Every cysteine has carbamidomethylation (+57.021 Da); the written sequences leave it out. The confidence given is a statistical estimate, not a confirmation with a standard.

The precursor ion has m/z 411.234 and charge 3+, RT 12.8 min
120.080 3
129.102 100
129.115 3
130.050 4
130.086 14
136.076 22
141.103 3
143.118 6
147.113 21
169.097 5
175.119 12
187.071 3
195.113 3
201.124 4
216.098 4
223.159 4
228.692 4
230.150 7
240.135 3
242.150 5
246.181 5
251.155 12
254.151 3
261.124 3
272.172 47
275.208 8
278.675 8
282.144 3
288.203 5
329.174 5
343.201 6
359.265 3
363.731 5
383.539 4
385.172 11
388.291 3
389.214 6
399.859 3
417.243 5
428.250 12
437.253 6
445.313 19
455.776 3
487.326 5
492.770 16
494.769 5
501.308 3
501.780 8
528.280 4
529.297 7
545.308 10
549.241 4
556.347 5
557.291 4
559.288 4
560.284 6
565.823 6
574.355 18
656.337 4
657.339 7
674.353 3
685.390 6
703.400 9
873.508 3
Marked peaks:
y1-H2O+	129.10
y1+	147.11
y4+	445.31
y5+	574.36
y9-H2O++	492.77
y1-NH3+	130.09
y8-H2O++	428.25
y6+	703.40
y9++	501.78
y2+	275.21
y5-H2O++	278.68
b5+	529.30
b2+	230.15
y6-H2O+	685.39
y8++	437.25
y6-H2O++	343.20
y10++	565.82
y5-H2O+	556.35
y4++	223.16
y8+	873.51
y3+	388.29
First choice: TKEGLEEGLKK
Estimated probability: 99%
Bond coverage: 9 of 10 | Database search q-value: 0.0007

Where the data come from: The peptides come from proteins digested with trypsin. Note that the data were acquired on Q Exactive HF with HCD fragmentation.